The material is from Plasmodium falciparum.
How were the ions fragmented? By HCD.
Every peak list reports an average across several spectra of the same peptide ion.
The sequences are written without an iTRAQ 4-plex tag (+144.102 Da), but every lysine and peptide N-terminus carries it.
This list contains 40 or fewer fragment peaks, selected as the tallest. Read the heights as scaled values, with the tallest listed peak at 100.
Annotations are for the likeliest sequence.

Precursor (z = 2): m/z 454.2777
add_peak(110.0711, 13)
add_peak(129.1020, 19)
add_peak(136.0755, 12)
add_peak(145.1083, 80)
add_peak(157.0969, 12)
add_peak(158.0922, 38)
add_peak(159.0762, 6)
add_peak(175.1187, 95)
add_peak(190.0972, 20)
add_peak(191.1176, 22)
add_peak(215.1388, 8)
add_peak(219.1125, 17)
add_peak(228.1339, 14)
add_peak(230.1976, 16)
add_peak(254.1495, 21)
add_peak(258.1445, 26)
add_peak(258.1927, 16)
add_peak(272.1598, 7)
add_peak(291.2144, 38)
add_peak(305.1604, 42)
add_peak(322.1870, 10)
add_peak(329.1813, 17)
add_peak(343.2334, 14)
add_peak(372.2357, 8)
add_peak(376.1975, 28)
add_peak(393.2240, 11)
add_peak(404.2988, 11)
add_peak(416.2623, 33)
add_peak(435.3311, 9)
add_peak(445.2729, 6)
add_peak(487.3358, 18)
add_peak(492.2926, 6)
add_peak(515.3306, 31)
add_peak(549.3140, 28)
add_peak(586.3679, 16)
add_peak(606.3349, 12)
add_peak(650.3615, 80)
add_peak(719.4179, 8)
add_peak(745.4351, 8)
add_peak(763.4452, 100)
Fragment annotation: 129.1020 int(GV-CO), 145.1083 whole tag, 157.0969 int(GV), 158.0922 y1-NH3, 159.0762 int(TG), 175.1187 y1, 191.1176 int(AF-CO), 219.1125 int(AF), 228.1339 int(GVA), 230.1976 a1, 258.1445 int(TGV), 258.1927 b1, 305.1604 y2-NH3, 322.1870 y2, 329.1813 int(TGVA), 376.1975 y3-NH3, 393.2240 y3, 416.2623 b3, 445.2729 prec-H2O++, 487.3358 a4, 492.2926 y4, 515.3306 b4, 549.3140 y5, 586.3679 b5, 650.3615 y6
Plausible peptides:
1. LTGVAFR 99%
Elemental formula: C39[13C]3H70N11[15N]O10 | Calculated mass: 906.5409 Da | Share of listed intensity explained: 70% | Residues the ladder does not order: none